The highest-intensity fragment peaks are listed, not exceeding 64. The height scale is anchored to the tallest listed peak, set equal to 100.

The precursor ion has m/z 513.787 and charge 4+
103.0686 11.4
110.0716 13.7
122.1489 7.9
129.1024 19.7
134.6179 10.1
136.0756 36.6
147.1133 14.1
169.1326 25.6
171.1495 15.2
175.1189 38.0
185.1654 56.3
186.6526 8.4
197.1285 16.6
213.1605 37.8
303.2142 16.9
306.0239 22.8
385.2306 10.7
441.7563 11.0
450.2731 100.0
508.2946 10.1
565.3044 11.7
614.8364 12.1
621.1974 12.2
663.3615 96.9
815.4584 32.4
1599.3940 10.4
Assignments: 175.1189 = y1, 303.2142 = y2, 450.2731 = y7²⁺, 565.3044 = y9²⁺, 614.8364 = y10²⁺, 663.3615 = y11²⁺, 171.1495 = a2, 169.1326 = internal PV-CO, 197.1285 = internal PV
ID: VVGMVGALPVDDPTLREKR (highly likely, 90%)
Modifications: none; Share of listed intensity explained: 51%; Bonds covered: 6 of 18; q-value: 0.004; Taxon: Homo sapiens; Observed mass: 2051.119 Da; Order not shown by the fragments: V1-L8, P13-E17

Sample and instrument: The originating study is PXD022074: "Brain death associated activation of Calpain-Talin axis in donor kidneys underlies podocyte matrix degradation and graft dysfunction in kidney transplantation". The origin of the sample is Homo sapiens. The sample: run type: fraction series; material: kidney cortex biopsy, pooled; fraction: gel slice 20. Digestion was done with trypsin. Measurements were performed with Q Exactive HF as the instrument.